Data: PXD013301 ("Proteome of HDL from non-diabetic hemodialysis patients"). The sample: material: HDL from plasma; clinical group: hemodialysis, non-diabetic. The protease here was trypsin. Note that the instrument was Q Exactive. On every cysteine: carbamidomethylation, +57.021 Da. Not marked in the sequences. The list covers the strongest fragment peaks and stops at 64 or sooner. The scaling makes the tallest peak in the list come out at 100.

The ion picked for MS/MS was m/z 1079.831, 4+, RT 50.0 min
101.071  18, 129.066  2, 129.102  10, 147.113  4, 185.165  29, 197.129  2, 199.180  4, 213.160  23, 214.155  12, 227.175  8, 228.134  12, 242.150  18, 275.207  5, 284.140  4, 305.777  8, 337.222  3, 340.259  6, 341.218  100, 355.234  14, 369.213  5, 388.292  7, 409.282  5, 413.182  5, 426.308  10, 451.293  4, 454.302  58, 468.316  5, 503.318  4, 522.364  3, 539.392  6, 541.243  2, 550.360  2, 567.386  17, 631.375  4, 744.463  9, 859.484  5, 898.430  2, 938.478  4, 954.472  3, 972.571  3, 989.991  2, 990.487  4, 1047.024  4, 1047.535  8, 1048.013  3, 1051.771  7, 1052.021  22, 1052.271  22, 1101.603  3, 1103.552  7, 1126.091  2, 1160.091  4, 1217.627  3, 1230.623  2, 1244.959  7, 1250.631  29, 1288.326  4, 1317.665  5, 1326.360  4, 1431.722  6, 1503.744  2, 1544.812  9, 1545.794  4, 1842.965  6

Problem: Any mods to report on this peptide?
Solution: None to report.

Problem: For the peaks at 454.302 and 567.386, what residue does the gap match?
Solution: The gap comes to 113.084. The residue that fits is leucine or isoleucine (L/I), residue mass 113.084.

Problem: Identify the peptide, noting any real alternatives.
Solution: IVQILPWEQNEQVKNFVASHIANILNSEELDIQDLKK
Match probability: 99%

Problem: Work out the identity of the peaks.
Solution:
  341.218 b3
  454.302 b4
  185.165 a2
  1250.631 y32^3+
  213.160 b2
  242.150 int QI
  101.071 imm. Q
  567.386 b5
  355.234 int QIL
  214.155 int QI-CO
  228.134 int VQ
  129.102 y1-H2O
  426.308 a4
  1544.812 y13
  744.463 y6
  227.175 int IL
  388.292 y3
  539.392 a5
  1431.722 y12
  1842.965 y16
  275.207 y2
  859.484 y7
  413.182 int PWE
  1288.326 y33^3+
  147.113 y1
  284.140 int PW
  631.375 y5
  503.318 y4
  199.180 int IL-CO
  1101.603 y9
  972.571 y8
  550.360 b5-NH3
  541.243 int PWEQ
  1126.091 y20^2+

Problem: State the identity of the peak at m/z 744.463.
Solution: The signal at m/z 744.463 is annotated y6: the last 6 residues (IQDLKK), charge 1+.